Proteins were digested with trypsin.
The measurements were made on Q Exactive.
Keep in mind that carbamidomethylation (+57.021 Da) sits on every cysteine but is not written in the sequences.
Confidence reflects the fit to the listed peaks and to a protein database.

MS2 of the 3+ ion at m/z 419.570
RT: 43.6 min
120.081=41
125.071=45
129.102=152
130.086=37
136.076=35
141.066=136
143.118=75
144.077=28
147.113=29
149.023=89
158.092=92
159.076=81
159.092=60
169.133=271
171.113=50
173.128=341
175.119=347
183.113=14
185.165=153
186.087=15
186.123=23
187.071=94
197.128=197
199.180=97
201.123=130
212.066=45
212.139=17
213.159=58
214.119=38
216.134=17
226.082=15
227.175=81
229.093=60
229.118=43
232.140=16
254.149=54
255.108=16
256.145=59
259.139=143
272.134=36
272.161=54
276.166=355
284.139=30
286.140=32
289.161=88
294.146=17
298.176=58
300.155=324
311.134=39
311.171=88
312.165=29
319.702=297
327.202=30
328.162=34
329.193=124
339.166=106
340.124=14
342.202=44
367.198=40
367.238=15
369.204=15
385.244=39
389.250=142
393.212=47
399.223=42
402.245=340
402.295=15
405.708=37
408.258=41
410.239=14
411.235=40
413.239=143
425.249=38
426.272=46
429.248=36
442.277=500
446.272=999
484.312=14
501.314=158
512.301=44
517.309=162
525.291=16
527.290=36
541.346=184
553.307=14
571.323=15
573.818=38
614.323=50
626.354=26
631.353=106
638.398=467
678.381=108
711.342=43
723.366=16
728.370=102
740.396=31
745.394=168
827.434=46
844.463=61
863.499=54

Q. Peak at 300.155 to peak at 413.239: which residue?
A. A residue mass of 113.084, that of leucine or isoleucine (L/I), matches the observed gap of 113.084.

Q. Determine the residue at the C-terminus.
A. The residue is arginine (R).

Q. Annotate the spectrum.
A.
mz,ion
175.12,y1
276.17,y2
389.25,y3
446.27,y4
517.31,y5
631.35,y6
745.39,y7
844.46,y8
187.07,b2
300.16,b3
413.24,b4
626.35,b6
740.40,b7
158.09,y1-NH3
259.14,y2-NH3
186.12,y3-H2O++
429.25,y4-NH3
614.32,y6-NH3
728.37,y7-NH3
827.43,y8-NH3
723.37,b7-NH3
159.08,a2
272.16,a3
385.24,a4
327.20,int(LVN)
328.16,int(VNN)
342.20,int(DIL)

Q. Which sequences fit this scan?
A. ADILVNNAGITR, 0.99